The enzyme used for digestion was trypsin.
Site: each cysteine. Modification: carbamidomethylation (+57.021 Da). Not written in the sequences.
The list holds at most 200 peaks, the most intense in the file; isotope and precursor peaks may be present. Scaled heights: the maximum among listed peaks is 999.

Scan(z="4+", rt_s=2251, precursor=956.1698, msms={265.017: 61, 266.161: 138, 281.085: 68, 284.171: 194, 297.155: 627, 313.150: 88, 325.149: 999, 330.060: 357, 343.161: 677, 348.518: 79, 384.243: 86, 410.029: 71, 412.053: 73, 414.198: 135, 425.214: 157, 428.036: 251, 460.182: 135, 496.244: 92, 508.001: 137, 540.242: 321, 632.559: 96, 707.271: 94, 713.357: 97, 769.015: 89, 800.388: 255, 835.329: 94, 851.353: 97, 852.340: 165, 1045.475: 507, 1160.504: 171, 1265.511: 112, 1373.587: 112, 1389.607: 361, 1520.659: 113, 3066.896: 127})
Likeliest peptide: ENVAPNNVDNSQINSGSGGTTGSTMTQDNMSSNEVHK
Confidence in the match: 0.90
Close rivals: n/a
Mods: none
Elemental formula: C149H241N49O65S2
Theoretical neutral mass: 3820.6501 Da
Precursor error: +0.0 ppm
Matched intensity: 57%
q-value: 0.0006
Order taken from the database: E1-V3, P5-T24, T26-Q27, N29-M30, S32-V35, H36-K37
Peak identities:
ion	m/z
y2-H2O	266.161
y2	284.171
b3-H2O	325.149
b3	343.161
b4	414.198
int(PNNV)	425.214
int(PNNVD)	540.242
y6	713.357
y7	800.388
y9	1045.475
y10	1160.504
y12	1389.607
y13	1520.659